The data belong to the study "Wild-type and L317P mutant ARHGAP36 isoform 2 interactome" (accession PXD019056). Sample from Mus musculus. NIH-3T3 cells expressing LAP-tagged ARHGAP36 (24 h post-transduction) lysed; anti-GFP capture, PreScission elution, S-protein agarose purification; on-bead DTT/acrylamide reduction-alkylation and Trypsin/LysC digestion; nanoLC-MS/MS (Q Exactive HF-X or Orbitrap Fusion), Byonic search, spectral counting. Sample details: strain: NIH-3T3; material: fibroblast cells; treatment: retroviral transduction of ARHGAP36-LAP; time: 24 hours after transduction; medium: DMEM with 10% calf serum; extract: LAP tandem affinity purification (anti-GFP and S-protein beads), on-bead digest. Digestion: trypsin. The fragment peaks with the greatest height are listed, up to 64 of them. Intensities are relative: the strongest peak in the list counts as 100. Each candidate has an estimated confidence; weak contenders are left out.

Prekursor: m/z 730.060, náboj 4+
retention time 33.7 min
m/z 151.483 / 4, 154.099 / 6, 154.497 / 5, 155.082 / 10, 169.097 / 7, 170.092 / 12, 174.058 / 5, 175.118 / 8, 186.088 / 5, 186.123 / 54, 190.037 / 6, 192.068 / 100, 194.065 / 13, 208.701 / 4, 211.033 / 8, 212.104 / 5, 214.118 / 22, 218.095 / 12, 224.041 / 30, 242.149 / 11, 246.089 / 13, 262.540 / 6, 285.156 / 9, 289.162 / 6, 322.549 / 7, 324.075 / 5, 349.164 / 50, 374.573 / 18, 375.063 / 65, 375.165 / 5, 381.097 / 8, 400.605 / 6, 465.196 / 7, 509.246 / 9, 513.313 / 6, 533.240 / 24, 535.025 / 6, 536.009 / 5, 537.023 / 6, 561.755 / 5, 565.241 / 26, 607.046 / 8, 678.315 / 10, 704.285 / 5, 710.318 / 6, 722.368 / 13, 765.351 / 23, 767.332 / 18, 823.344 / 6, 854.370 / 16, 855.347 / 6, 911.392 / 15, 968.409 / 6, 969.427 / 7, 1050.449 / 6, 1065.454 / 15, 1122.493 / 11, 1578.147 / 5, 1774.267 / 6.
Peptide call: NVAC[+71.0371]KN[+0.9840]GQTNC[+71.0371]YQSYSTM[+15.9949]SITDC[+71.0371]R, probability 0.65 / NVAC[+71.0371]KNGQTN[+0.9840]C[+71.0371]YQSYSTM[+15.9949]SITDC[+71.0371]R, probability 0.15
Measured neutral mass: 2916.211 Da
Ion assignments, taking the likeliest candidate: a2 = 186.123 | y2 = 349.164 | y4 = 565.241 | y6 = 765.351 | b2 = 214.118 | y5 = 678.315 | b3 = 285.156 | y1 = 175.118